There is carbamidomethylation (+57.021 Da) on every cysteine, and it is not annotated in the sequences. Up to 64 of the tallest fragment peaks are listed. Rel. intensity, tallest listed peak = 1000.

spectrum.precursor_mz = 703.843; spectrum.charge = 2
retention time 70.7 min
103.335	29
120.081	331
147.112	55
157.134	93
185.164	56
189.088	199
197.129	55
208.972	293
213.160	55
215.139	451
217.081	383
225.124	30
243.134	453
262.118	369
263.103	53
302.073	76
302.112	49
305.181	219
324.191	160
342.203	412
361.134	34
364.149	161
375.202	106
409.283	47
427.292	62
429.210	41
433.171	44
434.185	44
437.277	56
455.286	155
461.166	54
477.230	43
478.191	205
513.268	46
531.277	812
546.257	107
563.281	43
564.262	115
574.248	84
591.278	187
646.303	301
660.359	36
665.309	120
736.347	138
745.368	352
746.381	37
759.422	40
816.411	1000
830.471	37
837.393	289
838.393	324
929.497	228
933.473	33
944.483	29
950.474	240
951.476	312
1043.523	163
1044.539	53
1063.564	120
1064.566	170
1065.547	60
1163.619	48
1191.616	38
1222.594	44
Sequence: SEFNIAVDPESAK
ID confidence: 99%
Modified residues: none; Molecular formula: C61H95N15O23; Matched intensity: 51%; Bond coverage: 9 of 12
Annotation: 120.081 -> imm(F), 147.112 -> y1, 189.088 -> a2, 217.081 -> b2, 262.118 -> internal-FN, 305.181 -> y3, 364.149 -> b3, 375.202 -> internal-FNI, 461.166 -> b4-NH3, 478.191 -> b4, 513.268 -> y5-H2O, 531.277 -> y5, 563.281 -> a5, 574.248 -> b5-NH3, 591.278 -> b5, 646.303 -> y6, 745.368 -> y7, 816.411 -> y8, 929.497 -> y9, 1043.523 -> y10
Looks chimeric with: EIVILTATSGDTGK, charge 2, m/z 702.88; its peaks: 243.134 -> b2, 342.203 -> b3, 455.286 -> b4, 477.230 -> y5, 564.262 -> y6, 665.309 -> y7, 736.347 -> y8, 837.393 -> y9, 950.474 -> y10, 1063.564 -> y11

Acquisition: Conditions of this sample: organism: Liquorilactobacillus hordei; strain: TMW 1.1822; material: whole culture cells; treatment: none (single culture); time: 10 hour; medium: water kefir medium. Proteins were cut into peptides with trypsin. The instrument was Q Exactive HF, and the fragmentation method was HCD.